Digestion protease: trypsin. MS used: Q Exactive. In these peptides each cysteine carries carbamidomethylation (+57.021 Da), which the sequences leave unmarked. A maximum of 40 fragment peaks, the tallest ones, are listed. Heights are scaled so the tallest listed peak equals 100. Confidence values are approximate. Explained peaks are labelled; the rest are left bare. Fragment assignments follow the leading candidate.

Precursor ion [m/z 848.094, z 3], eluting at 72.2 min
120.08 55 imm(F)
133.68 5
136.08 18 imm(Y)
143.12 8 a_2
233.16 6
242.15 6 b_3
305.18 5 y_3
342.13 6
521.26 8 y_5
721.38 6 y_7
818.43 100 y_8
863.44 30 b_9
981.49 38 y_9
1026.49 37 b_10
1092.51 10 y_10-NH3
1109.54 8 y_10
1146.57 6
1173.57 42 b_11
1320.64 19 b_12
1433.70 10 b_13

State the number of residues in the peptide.
23 residues long.

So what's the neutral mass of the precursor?
2541.260 Da. Working: subtract the proton mass 1.00728 from the m/z, then multiply by 3.

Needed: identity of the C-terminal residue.
Lysine, i.e. K.

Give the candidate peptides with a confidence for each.
AVADANHALYFFLQYPSLSEASK
Chance of being right: 0.99
Other candidates: nothing close

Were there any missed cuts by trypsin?
No, none.

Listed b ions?
b3, b9, b10, b11, b12 and b13.

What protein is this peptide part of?
Uncharacterized protein (BruAb1_1836, Q57B34), residues 356 to 378.

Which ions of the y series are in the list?
y3, y5, y7, y8, y9 and y10.